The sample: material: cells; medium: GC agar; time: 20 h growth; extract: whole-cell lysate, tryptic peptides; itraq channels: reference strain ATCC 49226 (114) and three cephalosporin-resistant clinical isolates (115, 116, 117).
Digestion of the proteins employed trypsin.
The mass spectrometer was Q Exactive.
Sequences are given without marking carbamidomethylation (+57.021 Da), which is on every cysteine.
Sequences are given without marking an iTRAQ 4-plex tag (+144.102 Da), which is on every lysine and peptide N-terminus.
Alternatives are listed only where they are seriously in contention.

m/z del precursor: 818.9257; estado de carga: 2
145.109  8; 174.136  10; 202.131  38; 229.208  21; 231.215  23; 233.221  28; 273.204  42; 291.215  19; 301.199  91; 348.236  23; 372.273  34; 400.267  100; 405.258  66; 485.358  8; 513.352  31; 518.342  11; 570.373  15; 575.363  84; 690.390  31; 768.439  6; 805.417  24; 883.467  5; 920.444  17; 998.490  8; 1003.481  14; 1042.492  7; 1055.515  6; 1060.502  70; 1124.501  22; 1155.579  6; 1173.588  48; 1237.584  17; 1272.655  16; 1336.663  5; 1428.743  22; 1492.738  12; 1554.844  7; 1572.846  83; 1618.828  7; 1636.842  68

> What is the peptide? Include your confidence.
GVVLGM[Oxidation]DDDGIGGK (firm)

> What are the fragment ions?
145.11  whole tag
174.14  a1
202.13  b1
273.20  a2
291.22  y1
301.20  b2
348.24  y2
372.27  a3
400.27  b3
405.26  y3
485.36  a4
513.35  b4
518.34  y4
570.37  b5
575.36  y5
690.39  y6
768.44  b7-CH4SO
805.42  y7
883.47  b8-CH4SO
920.44  y8
998.49  b9-CH4SO
1003.48  y9-CH4SO
1055.52  b10-CH4SO
1060.50  y10-CH4SO
1124.50  y10
1173.59  y11-CH4SO
1237.58  y11
1272.66  y12-CH4SO
1336.66  y12
1636.84  prec

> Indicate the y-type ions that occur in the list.
y1, y2, y3, y4, y5, y6, y7, y8, y10, y11 and y12.